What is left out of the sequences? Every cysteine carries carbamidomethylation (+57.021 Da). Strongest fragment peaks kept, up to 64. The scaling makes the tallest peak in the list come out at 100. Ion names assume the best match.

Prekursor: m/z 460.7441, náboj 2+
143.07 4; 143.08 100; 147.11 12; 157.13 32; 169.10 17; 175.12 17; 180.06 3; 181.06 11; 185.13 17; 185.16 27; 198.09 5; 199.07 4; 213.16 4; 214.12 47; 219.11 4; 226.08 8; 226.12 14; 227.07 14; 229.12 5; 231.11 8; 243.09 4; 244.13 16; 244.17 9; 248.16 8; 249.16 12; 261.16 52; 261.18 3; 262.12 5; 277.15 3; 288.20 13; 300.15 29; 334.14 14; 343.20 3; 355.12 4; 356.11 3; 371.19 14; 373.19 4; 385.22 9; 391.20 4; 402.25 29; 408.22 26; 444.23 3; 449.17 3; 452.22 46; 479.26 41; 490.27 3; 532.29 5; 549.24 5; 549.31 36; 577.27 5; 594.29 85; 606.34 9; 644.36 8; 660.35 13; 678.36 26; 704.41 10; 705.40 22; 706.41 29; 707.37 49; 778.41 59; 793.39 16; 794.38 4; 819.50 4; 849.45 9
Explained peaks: 147.11: y1 +K; 261.16: y2 +N; 408.22: y3 +F; 479.26: y4 +A; 594.29: y5 +D; 707.37: y6 +L; 778.41: y7 +A; 849.45: y8 +A; 143.08: b2 +AA; 214.12: b3 +A; 244.13: y2-NH3; 391.20: y3-NH3; 577.27: y5-NH3; 157.13: int. AL-CO; 185.13: int. AL; 219.11: int. AF; 229.12: int. LD; 262.12: int. FN; 300.15: int. ALD; 334.14: int. DAF; 371.19: int. AALD
Sequences that fit:
1. AAALDAFNK (0.99)
Monoisotopic mass: 919.4763 Da; Share of listed intensity explained: 57%; Cleavages seen: 8 of 8; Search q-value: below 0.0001; Protein match: Chromosome partition protein Smc (B9G79_17490, A0A1Z3NCN8); Position in protein: 277-285; Species: Bdellovibrio bacteriovorus

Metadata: Experimental condition: organism: Bdellovibrio bacteriovorus; material: cells; extract: whole cell extract; method: Q Exactive, HCD, 120 min gradient. Cleavage enzyme: trypsin. Tandem mass spectra were obtained by HCD.